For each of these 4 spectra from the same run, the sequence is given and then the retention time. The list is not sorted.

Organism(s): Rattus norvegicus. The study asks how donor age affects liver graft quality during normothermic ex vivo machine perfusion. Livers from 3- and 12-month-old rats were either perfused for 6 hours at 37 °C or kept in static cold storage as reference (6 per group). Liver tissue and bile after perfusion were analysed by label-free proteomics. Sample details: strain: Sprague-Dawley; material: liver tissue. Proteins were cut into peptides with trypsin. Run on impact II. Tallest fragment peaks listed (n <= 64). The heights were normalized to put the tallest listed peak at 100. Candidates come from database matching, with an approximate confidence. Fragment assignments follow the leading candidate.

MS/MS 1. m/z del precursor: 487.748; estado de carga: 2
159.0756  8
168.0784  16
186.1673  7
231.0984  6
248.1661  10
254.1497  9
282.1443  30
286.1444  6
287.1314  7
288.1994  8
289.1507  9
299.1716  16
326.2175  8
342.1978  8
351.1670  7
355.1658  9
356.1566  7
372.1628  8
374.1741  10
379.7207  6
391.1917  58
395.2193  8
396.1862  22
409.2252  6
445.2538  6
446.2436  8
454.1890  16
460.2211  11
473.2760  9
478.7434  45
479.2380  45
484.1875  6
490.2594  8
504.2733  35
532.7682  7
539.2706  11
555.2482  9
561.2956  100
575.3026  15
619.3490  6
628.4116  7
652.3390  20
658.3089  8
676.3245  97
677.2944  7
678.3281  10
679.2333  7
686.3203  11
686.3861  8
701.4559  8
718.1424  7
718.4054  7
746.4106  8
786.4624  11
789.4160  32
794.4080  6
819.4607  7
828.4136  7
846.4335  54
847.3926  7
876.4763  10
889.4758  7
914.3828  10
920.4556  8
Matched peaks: 391.1917 [y3 +SER] | 504.2733 [y4 +L] | 561.2956 [y5 +G] | 676.3245 [y6 +D] | 789.4160 [y7 +L] | 846.4335 [y8 +G] | 299.1716 [b3 +QGL] | 287.1314 [y2-NH3] | 374.1741 [y3-NH3] | 658.3089 [y6-H2O] | 828.4136 [y8-H2O] | 168.0784 [b2-H2O] | 282.1443 [b3-NH3] | 396.1862 [b4-H2O] | 454.1890 [b5-NH3] | 478.7434 [precursor-H2O^2+] | 479.2380 [precursor-NH3^2+]
Putative peptide: QGLDGLSER (99%)
Elution time: 28.4 minutes

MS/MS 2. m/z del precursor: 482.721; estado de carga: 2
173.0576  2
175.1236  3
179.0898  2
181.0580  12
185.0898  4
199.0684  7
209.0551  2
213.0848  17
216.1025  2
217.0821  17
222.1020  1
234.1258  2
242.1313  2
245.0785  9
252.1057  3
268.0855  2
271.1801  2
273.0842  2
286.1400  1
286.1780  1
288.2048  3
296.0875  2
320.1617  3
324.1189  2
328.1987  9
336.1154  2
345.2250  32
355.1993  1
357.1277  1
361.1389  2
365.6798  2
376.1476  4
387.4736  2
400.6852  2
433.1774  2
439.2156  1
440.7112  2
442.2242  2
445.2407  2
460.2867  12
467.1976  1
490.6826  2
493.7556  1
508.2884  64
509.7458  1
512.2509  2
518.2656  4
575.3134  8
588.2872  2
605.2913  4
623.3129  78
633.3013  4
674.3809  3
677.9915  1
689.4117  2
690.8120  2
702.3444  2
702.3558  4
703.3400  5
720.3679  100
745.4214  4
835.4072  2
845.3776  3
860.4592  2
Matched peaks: 288.2048 [y2 +LR] | 345.2250 [y3 +G] | 508.2884 [y4 +Y] | 623.3129 [y5 +D] | 720.3679 [y6 +P] | 835.4072 [y7 +D] | 245.0785 [b2 +ED] | 271.1801 [y2-NH3] | 328.1987 [y3-NH3] | 702.3558 [y6-H2O] | 703.3400 [y6-NH3] | 324.1189 [b3-H2O] | 217.0821 [a2]
Putative peptide: EDPDYGLR (99%)
Elution time: 27.3 minutes

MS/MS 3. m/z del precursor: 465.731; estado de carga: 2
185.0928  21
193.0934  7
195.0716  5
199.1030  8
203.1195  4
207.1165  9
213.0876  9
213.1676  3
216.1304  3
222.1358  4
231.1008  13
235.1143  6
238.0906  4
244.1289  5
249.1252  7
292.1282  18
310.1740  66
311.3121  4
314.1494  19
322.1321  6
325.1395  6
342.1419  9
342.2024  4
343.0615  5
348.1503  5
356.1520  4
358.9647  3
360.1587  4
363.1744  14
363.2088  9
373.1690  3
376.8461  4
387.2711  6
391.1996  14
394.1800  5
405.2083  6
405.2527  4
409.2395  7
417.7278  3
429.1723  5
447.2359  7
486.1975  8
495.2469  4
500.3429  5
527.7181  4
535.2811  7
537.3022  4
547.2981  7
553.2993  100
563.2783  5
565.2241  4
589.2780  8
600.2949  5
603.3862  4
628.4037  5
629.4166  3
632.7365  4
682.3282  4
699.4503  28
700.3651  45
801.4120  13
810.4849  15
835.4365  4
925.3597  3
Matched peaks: 310.1740 [y2 +YK] | 409.2395 [y3 +V] | 553.2993 [y5 +SG] | 700.3651 [y6 +F] | 801.4120 [y7 +T] | 231.1008 [b2 +ET] | 535.2811 [y5-H2O] | 213.0876 [b2-H2O] | 360.1587 [b3-H2O] | 244.1289 [int SGV] | 249.1252 [int TF] | 292.1282 [int FSG] | 391.1996 [int FSGV]
Putative peptide: ETFSGVYK (98%)
Elution time: 28.6 minutes

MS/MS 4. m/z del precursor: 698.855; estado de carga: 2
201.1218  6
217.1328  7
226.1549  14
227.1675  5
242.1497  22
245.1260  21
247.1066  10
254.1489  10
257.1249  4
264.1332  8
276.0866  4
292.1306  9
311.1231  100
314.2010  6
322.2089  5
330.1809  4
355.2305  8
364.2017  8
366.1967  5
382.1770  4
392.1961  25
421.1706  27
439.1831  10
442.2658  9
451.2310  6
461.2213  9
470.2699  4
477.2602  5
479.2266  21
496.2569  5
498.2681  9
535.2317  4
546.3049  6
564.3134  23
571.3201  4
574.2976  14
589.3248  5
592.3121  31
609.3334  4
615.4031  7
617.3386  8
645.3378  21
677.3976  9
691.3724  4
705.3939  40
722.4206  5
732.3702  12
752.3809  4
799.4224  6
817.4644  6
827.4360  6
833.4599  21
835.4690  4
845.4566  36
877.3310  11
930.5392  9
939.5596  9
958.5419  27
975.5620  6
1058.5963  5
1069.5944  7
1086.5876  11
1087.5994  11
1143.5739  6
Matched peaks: 311.1231 [y2 +YE] | 439.1831 [y3 +Q] | 752.3809 [y6 +SLL] | 1143.5739 [y9 +PFF] | 254.1489 [b3 +GPV] | 498.2681 [b5 +PF] | 645.3378 [b6 +F] | 732.3702 [b7 +S] | 845.4566 [b8 +L] | 958.5419 [b9 +L] | 1086.5876 [b10 +Q] | 421.1706 [y3-H2O] | 535.2317 [y4-NH3] | 827.4360 [b8-H2O] | 226.1549 [a3] | 617.3386 [a6] | 817.4644 [a8] | 930.5392 [a9] | 1058.5963 [a10] | 355.2305 [int LLQ] | 382.1770 [int FFS] | 392.1961 [int PFF] | 442.2658 [int SLLQ] | 479.2266 [int PFFS] | 592.3121 [int PFFSL] | 705.3939 [int PFFSLL] | 1087.5994 [b10 13C]
Putative peptide: GPVPFFSLLQYE (99%)
Elution time: 101.5 minutes